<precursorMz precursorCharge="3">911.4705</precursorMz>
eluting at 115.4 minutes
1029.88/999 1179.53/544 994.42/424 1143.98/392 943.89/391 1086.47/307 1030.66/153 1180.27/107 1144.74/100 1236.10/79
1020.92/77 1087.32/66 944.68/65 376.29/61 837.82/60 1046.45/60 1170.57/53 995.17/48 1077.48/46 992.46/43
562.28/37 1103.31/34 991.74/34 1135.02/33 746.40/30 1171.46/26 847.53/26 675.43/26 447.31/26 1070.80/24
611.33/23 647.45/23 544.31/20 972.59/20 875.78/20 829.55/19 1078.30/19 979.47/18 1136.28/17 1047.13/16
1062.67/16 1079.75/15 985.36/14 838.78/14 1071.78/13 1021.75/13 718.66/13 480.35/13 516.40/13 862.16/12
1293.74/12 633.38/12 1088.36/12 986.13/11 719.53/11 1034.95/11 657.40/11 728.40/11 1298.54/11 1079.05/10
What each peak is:
1070.80  y9
837.82  y14(2+)
943.89  y16(2+)
994.42  y17(2+)
1029.88  y18(2+)
1086.47  y19(2+)
1143.98  y20(2+)
1179.53  y21(2+)
376.29  b3
447.31  b4
562.28  b5
675.43  b6
746.40  b7
847.53  b8
544.31  b5-18
647.45  a6
1071.78  y9 13C
Top candidate: M[+15.9949]DIADIATPDFIEVDVNERLGKVR
Probability: 90%
Precursor mass error: +1.7 ppm | Explained intensity: 71%

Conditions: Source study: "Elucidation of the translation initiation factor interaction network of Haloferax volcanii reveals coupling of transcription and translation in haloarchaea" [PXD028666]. Derived from Haloferax volcanii. Conditions of this sample: material: cytoplasmic extract, nickel affinity eluate; extract: His6-tag co-affinity isolation, tryptic digest. Proteins were cut into peptides with trypsin. Fragmentation by CID; spectra measured on LTQ Orbitrap Velos. Fragment masses are of low resolution, good to about 0.5 m/z.